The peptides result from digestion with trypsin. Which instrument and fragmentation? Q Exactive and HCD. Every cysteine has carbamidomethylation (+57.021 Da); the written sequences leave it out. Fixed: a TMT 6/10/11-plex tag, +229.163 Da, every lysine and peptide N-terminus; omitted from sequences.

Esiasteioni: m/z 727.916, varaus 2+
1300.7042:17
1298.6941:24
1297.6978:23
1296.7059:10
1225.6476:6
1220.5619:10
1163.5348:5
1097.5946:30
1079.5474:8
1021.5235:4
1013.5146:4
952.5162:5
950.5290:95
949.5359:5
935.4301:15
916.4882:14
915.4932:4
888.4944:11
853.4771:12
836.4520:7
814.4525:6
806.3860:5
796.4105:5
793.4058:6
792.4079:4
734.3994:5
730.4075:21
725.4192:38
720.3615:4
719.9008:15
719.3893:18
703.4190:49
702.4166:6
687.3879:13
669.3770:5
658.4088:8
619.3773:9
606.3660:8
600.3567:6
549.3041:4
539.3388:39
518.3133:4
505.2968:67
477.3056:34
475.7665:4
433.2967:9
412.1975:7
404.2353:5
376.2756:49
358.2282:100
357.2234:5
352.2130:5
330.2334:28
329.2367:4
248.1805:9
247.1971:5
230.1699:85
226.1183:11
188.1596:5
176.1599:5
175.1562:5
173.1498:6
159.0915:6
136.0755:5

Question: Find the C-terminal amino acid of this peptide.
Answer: K, that is, lysine.

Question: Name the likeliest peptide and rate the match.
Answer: QFPQWYK
Posterior probability: 99%

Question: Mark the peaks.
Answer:
376.28	y1
539.34	y2
725.42	y3
853.48	y4
950.53	y5
475.77	y5^2+
1097.59	y6
549.30	y6^2+
358.23	b1
505.30	b2
730.41	b4
916.49	b5
1079.55	b6
836.45	y4-NH3
330.23	a1
477.31	a2
702.42	a4
888.49	a5
226.12	int PQ
412.20	int PQW
136.08	immonium Y
159.09	immonium W
230.17	cleaved tag

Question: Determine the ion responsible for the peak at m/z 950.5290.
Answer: Peak at m/z 950.5290, assigned y5: the last 5 residues (PQWYK), charge 1+.

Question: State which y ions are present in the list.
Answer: y1, y2, y3, y4, y5 and y6.

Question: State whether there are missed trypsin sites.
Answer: None were missed.